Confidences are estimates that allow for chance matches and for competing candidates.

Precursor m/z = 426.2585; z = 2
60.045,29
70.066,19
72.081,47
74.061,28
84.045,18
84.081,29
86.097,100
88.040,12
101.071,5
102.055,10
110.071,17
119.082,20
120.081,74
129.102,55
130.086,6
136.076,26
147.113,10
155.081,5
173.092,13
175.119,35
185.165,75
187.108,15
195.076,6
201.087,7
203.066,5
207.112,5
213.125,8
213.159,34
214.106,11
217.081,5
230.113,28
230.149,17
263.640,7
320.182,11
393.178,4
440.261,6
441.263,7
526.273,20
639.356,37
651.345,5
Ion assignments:
immonium L/I 86.10
a2 185.17
immonium V 72.08
y5 639.36
y1 175.12
b2 213.16
y4 526.27
immonium H 110.07
immonium D 88.04
y5(2+) 320.18
y4(2+) 263.64
Leading candidate: LVLVHDR (0.90)
Calculated monoisotopic mass: 850.5025 Da | Share of listed intensity explained: 45% | Bond coverage: 3 of 6 | Measured neutral mass: 850.502 Da | Order taken from the database: L1-V2, V4-D6

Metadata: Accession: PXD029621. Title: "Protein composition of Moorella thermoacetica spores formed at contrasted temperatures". Species of origin: Moorella thermoacetica ATCC 39073. Proteolytic enzyme: trypsin. Peptides were fragmented with HCD and the spectra were recorded on Exactive Plus.